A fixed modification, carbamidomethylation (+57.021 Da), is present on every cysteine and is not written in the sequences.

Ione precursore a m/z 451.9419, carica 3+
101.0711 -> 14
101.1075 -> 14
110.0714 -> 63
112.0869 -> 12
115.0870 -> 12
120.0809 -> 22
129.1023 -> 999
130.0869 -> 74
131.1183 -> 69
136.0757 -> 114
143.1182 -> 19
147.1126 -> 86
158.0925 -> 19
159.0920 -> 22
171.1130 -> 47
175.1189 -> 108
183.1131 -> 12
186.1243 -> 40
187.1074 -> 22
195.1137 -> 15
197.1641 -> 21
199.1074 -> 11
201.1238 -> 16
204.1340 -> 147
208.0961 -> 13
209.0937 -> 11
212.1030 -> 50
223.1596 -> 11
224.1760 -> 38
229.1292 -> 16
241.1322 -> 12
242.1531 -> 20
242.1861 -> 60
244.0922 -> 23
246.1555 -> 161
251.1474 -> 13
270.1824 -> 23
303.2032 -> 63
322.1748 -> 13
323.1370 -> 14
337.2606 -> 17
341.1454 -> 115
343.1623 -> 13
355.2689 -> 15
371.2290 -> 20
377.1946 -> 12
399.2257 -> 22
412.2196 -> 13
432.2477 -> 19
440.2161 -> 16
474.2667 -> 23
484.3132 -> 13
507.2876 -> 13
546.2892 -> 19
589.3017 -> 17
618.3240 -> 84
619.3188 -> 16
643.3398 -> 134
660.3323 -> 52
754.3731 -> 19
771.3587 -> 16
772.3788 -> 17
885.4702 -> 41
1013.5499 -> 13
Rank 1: VKLKLEPNEVGK
Chance of being right: 0.99
Could also be: none
Mods: none
Molecular formula: C61H108N16O18
Calculated monoisotopic mass: 1352.8028 Da
Bond coverage: 9 of 11
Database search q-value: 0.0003
Observed mass: 1352.804 Da
Marked peaks: 147.1126: y1 | 204.1340: y2 | 303.2032: y3 | 432.2477: y4 | 546.2892: y5 | 643.3398: y6 | 322.1748: y6++ | 772.3788: y7 | 885.4702: y8 | 1013.5499: y9 | 507.2876: y9++ | 129.1023: y1-H2O | 130.0869: y1-NH3 | 186.1243: y2-H2O | 187.1074: y2-NH3 | 754.3731: y7-H2O | 323.1370: internal EPN-H2O | 341.1454: internal EPN | 343.1623: internal NEV | 355.2689: internal LKL | 371.2290: internal KLE | 440.2161: internal PNEV | 484.3132: internal LKLE | 101.1075: Imm-K

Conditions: Organism(s): Hyphomicrobium sp. MC8b. Sample conditions: strain: MC8b; material: cells; medium: mineral minimal medium; time: exponential phase; genome: PRJEB40967. Digested with trypsin. MS/MS acquired on Q Exactive HF.